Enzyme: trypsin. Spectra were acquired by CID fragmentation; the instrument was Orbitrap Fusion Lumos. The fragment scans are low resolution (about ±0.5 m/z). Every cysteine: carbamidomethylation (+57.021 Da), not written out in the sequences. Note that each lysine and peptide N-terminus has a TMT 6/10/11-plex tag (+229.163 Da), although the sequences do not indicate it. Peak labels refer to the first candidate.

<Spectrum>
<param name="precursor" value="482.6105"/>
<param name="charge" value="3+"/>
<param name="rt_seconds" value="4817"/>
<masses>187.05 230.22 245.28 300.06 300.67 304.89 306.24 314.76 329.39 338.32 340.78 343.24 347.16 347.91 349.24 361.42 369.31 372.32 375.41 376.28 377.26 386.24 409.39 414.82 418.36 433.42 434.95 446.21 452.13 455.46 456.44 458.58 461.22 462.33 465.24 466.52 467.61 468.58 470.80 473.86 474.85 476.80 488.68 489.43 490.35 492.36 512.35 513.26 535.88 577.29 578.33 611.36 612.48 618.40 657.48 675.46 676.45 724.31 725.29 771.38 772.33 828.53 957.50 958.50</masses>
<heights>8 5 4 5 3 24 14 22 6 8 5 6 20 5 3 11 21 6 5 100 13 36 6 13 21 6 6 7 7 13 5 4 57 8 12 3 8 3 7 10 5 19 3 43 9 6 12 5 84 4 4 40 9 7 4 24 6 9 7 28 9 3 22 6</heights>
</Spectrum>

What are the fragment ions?
376.28: y(1)
489.43: y(2)
245.28: y(2)++
618.40: y(3)
675.46: y(4)
338.32: y(4)++
418.36: y(5)++
467.61: y(6)++
512.35: b(3)
611.36: b(4)
306.24: b(4)++
771.38: b(5)
386.24: b(5)++
828.53: b(6)
414.82: b(6)++
957.50: b(7)
535.88: b(8)++
657.48: y(4)-H2O
476.80: prec-H2O+++
377.26: y(1) 13C
490.35: y(2) 13C
513.26: b(3) 13C
612.48: b(4) 13C
676.45: y(4) 13C
772.33: b(5) 13C
958.50: b(7) 13C

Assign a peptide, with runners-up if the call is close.
1. GPQVCGELK [confident]

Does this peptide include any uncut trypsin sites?
No missed cleavages.

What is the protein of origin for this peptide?
AHNAK nucleoprotein (Ahnak, E9Q616), residues 5206 to 5214.

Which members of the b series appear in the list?
b3, b4, b5, b6, b7 and b8.

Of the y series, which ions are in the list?
y1, y2, y3, y4, y5 and y6.